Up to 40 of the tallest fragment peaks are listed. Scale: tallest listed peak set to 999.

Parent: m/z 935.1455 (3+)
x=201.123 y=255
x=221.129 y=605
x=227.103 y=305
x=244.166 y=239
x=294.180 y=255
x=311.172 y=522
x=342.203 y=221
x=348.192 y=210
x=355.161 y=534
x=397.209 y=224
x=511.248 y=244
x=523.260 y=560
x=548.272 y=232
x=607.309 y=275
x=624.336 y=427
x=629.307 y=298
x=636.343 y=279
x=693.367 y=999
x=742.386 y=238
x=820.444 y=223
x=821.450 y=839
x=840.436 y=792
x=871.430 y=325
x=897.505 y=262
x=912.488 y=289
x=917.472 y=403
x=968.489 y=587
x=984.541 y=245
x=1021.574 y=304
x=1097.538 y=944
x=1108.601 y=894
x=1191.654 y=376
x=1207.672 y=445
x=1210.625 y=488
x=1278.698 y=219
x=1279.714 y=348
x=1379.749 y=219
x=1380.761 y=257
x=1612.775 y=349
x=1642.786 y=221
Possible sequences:
1. LKNVQLAYNFPSSMIEQFGLSNFR (90%)
PTMs: none
Elemental formula: C128H195N33O36S
Error: -0.6 ppm
Share of listed intensity explained: 37%
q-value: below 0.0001
Order not fixed by the main ion series: L1-F10, P11-M14, S21-R24
Labelled peaks:
348.19,LAY internal
523.26,y4
636.34,y5
693.37,y6
840.44,y7
871.43,y15-H2O++
968.49,y8
1097.54,y9
1191.65,b10
1210.63,y10
1612.78,y14
Probably co-isolated: LIDFTAVSTVGGTALQFK [z=2] - y2 294.18, b3 342.20, y8 821.45, y11 1108.60, y12 1207.67, y13 1278.70, y14 1379.75

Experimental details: Sample from Maribacter sp. MAR_2009_72. Digestion protease: trypsin. Measured on Q Exactive HF (HCD).